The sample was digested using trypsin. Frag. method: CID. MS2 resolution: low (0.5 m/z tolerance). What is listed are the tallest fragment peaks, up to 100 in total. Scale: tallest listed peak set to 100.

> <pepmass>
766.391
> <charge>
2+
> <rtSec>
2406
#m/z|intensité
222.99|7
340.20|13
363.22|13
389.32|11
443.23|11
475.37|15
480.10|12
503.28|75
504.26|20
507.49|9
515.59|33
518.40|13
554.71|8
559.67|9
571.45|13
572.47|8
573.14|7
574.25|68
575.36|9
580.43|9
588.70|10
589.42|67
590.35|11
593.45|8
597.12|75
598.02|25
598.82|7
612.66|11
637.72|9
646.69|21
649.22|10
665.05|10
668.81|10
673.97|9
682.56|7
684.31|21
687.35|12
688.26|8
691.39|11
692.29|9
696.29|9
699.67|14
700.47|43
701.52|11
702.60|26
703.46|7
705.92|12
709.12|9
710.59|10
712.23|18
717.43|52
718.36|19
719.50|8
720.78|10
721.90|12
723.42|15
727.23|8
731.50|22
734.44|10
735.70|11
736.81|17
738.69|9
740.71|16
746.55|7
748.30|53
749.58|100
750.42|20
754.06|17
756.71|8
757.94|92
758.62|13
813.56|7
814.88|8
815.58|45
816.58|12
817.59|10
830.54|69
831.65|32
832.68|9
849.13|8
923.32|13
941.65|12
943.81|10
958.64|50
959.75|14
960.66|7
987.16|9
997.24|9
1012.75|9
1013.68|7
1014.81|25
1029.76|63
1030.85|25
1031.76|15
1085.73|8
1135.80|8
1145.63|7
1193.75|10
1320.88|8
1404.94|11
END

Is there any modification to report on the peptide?
Yes; cyclisation to pyroglutamate on the N-terminus.

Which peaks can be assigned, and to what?
  389.32 y3+
  518.40 y4+
  589.42 y5+
  717.43 y6+
  830.54 y7+
  958.64 y8+
  480.10 y8++
  1029.76 y9+
  515.59 y9++
  597.12 y10++
  646.69 y11++
  340.20 b3+
  503.28 b4+
  574.25 b5+
  815.58 b7+
  571.45 y5-H2O+
  813.56 y7-NH3+
  222.99 b2-H2O+
  684.31 b6-H2O+
  475.37 a4+
  504.26 b4+ iso1
  575.36 b5+ iso1
  590.35 y5+ iso1
  718.36 y6+ iso1
  816.58 b7+ iso1
  831.65 y7+ iso1
  959.75 y8+ iso1
  1030.85 y9+ iso1

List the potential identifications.
#1 [-17.0265]-QEVYAQIQAENKK 0.99

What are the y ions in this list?
y3, y4, y5, y6, y7, y8, y9, y10 and y11.